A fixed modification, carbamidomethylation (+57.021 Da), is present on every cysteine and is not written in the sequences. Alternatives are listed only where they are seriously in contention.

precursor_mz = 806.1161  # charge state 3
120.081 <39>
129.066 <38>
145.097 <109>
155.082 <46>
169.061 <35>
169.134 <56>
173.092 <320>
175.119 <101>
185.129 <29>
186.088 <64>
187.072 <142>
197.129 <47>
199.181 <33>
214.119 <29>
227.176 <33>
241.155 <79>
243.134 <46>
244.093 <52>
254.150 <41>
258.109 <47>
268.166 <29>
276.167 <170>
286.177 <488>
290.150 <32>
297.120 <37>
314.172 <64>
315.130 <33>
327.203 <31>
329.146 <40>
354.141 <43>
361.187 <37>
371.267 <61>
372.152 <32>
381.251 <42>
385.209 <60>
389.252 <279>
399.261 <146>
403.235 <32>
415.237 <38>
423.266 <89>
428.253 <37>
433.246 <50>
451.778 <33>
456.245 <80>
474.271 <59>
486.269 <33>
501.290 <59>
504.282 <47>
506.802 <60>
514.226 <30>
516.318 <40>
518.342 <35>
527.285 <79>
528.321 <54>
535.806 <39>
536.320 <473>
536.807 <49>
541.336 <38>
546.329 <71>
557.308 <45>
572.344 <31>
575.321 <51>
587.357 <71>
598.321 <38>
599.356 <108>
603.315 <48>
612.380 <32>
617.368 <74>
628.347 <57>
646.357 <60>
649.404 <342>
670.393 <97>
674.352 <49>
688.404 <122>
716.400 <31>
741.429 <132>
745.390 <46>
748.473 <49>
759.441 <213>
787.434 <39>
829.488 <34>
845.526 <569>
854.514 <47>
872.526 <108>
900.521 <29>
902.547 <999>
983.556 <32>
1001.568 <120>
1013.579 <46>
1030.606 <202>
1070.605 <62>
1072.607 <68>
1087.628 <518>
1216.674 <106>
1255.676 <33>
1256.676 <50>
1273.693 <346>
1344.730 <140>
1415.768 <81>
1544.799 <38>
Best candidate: TALLFAAALEAAGEGQGPVLFLTR, high, 99%
Elemental formula: C111H178N28O32; Calculated mass: 2415.3162 Da; Mass error: +4.2 ppm; From protein: ATPase SWSAP1 (SWSAP1, Q6NVH7); Protein positions: 19-42; Species: Homo sapiens; Order not shown by the fragments: T1-A2
Interpreted peaks: 120.081 -> immonium F, 129.066 -> AG internal, 145.097 -> a2, 155.082 -> b2-H2O, 169.061 -> GE-H2O internal, 169.134 -> PV-CO internal, 173.092 -> b2, 175.119 -> y1, 185.129 -> AL internal, 186.088 -> GQ internal, 187.072 -> GE internal, 197.129 -> PV internal, 199.181 -> LL-CO internal, 214.119 -> AAA internal, 227.176 -> LL internal, 243.134 -> LE internal, 244.093 -> GEG internal, 254.150 -> GPV internal, 258.109 -> AGE internal, 268.166 -> b3-H2O, 276.167 -> y2, 286.177 -> b3, 290.150 -> FAA internal, 297.120 -> EGQ-H2O internal, 314.172 -> ALE internal, 315.130 -> EGQ internal, 327.203 -> AAAL internal, 329.146 -> EAAG internal, 361.187 -> FAAA internal, 371.267 -> a4, 372.152 -> GEGQ internal, 381.251 -> b4-H2O, 385.209 -> AALE internal, 389.252 -> y3, 399.261 -> b4, 403.235 -> LFAA internal, 423.266 -> y7^2, 451.778 -> y8^2, 506.802 -> y9-H2O^2, 528.321 -> b5-H2O, 535.806 -> y10-NH3^2, 536.320 -> y4, 546.329 -> b5, 599.356 -> b6-H2O, 617.368 -> b6, 628.347 -> y12-H2O^2, 649.404 -> y5, 670.393 -> b7-H2O, 688.404 -> b7, 741.429 -> b8-H2O, 748.473 -> y6, 759.441 -> b8, 845.526 -> y7, 854.514 -> b9-H2O, 872.526 -> b9, 902.547 -> y8, 983.556 -> b10-H2O, 1001.568 -> b10, 1013.579 -> y9-NH3, 1030.606 -> y9, 1070.605 -> y10-NH3, 1072.607 -> b11, 1087.628 -> y10, 1216.674 -> y11, 1255.676 -> y12-H2O, 1256.676 -> y12-NH3, 1273.693 -> y12, 1344.730 -> y13, 1415.768 -> y14, 1544.799 -> y15

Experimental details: Organism(s): Homo sapiens. Proteolysis was carried out with trypsin. The fragmentation method was HCD.